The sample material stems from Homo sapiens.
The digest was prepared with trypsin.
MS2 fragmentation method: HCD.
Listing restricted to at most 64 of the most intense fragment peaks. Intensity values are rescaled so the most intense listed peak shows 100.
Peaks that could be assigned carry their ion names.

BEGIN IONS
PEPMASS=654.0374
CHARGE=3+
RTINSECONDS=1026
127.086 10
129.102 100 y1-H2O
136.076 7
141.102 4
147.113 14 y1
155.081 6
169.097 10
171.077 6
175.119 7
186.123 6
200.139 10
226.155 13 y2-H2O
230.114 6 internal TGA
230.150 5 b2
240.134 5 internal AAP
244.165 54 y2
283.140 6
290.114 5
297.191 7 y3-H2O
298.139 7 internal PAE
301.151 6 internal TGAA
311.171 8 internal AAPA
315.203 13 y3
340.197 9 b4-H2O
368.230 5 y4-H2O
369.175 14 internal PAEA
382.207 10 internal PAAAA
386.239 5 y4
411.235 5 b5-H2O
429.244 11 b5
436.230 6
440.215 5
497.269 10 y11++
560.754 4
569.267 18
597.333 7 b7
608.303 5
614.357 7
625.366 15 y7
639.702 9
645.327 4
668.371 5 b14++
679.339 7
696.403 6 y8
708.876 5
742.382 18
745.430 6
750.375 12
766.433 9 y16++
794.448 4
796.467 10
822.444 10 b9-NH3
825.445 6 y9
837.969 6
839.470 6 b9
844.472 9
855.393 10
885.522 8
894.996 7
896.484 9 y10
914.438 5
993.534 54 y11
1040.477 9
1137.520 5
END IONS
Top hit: KTGAAPAK[+43.0058]AKPAEAPAAAAPK
Chance of being right: 0.55
Other contenders: KTGAAPAKAK[+43.0058]PAEAPAAAAPK, probability 0.30; [+43.0058]-KTGAAPAKAKPAEAPAAAAPK, probability 0.15
The peaks do not settle the modification site.
Source protein: Dihydrolipoyllysine-residue succinyltransferase component of 2-oxoglutarate dehydrogenase complex, mitochondrial (DLST, P36957); Residues: 145-165